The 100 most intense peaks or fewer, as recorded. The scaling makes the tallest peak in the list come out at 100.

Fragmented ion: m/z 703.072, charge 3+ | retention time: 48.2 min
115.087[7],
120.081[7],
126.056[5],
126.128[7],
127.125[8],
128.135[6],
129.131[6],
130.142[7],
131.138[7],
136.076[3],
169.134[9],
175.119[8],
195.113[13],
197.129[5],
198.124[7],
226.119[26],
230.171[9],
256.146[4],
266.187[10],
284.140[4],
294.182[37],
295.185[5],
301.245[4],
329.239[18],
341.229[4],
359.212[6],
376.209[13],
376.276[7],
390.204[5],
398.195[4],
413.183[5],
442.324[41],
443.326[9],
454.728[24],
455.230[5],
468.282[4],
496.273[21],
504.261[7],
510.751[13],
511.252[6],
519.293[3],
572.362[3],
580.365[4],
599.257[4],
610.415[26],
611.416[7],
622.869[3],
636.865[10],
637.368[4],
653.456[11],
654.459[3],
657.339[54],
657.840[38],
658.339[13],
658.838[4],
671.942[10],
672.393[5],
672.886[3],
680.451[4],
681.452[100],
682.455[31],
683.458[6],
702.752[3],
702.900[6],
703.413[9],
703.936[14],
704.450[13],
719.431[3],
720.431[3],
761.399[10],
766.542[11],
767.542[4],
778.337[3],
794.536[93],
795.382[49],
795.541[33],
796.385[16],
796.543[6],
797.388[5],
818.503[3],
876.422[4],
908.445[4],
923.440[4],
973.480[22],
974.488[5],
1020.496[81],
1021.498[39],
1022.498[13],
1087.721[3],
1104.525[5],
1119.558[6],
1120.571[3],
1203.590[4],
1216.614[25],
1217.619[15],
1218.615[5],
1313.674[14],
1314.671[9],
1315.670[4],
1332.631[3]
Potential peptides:
1. (tmt)-VLPAALPPVPQPVC(cam)TYR | firm
Molecular formula: C95[13C]4H160N23[15N]O24S; Explained intensity: 77%; Backbone bonds with an ion: 12 of 16; Order taken from the database: P3-A4, P12-V13, C14-Y16
Ions assigned: 126.13: reporter ion; 127.13: reporter ion; 128.14: reporter ion; 129.13: reporter ion; 130.14: reporter ion; 131.14: reporter ion; 136.08: immonium Y; 169.13: int. PV-CO; 175.12: y1; 195.11: int. PP; 197.13: int. PV; 198.12: int. PQ-CO; 226.12: int. PQ; 230.17: intact tag; 294.18: int. PPV; 295.19: int. PPV iso1; 301.25: a1; 329.24: b1; 398.20: y6++; 442.32: b2; 443.33: b2 iso1; 510.75: y8++; 511.25: y8++ iso1; 519.29: int. PPVPQ; 599.26: y4; 610.42: b4; 611.42: b4 iso1; 653.46: a5; 654.46: a5 iso1; 657.34: y11++; 657.84: y11++ iso1; 658.34: y11++ iso2; 658.84: y11++ iso3; 681.45: b5; 682.46: b5 iso1; 683.46: b5 iso2; 766.54: a6; 767.54: a6 iso1; 794.54: b6; 795.38: y6; 795.54: b6 iso1; 796.39: y6 iso1; 796.54: b6 iso2; 797.39: y6 iso2; 923.44: y7; 1020.50: y8; 1021.50: y8 iso1; 1022.50: y8 iso2; 1087.72: b9; 1119.56: y9; 1120.57: y9 iso1; 1216.61: y10; 1217.62: y10 iso1; 1218.62: y10 iso2; 1313.67: y11; 1314.67: y11 iso1; 1315.67: y11 iso2

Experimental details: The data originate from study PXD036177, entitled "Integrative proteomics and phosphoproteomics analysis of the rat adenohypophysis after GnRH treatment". Sample from Rattus norvegicus. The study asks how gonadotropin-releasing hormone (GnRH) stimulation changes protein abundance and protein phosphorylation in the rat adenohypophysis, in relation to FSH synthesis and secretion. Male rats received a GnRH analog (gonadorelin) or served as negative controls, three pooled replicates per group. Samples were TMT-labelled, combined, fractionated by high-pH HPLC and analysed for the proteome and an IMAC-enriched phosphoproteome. Conditions of this sample: material: adenohypophysis; multiplexed conditions: negative control and GnRH (gonadorelin) treated. Proteins were cut into peptides with trypsin. The instrument was Q Exactive HF, and the fragmentation method was HCD.